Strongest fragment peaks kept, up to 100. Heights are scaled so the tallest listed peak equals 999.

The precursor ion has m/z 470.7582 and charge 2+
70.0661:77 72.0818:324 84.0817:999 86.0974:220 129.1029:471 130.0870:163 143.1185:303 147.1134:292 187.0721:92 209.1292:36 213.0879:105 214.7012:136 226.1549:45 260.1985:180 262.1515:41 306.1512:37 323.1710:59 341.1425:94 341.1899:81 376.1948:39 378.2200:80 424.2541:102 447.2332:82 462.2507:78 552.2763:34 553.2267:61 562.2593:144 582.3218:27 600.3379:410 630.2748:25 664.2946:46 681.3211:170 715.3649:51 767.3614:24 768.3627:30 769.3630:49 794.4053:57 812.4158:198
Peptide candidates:
  KPDPNEIK (high, 99%)
Mods: none
Molecular formula: C41H69N11O14
Precursor mass error: -0.7 ppm
Backbone bonds with an ion: 6 of 7
Protein's organism: Plasmodium falciparum
Measured neutral mass: 939.502 Da
Explained peaks:
70.0661: immonium P
84.0817: immonium K-NH3
86.0974: immonium L/I
129.1029: y1-H2O
130.0870: y1-NH3
147.1134: y1
209.1292: b2-NH3
226.1549: b2
260.1985: y2
323.1710: b3-H2O
462.2507: p-NH3++
552.2763: b5
553.2267: int PDPNE
582.3218: y5-H2O
600.3379: y5
664.2946: b6-NH3
681.3211: b6
715.3649: y6
794.4053: b7
812.4158: y7

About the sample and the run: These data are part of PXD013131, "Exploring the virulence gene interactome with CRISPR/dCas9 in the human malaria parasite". Organism(s): Plasmodium falciparum 3D7. The sample: strain: 3D7. Digestion: trypsin. Which instrument and fragmentation? Q Exactive HF-X and HCD.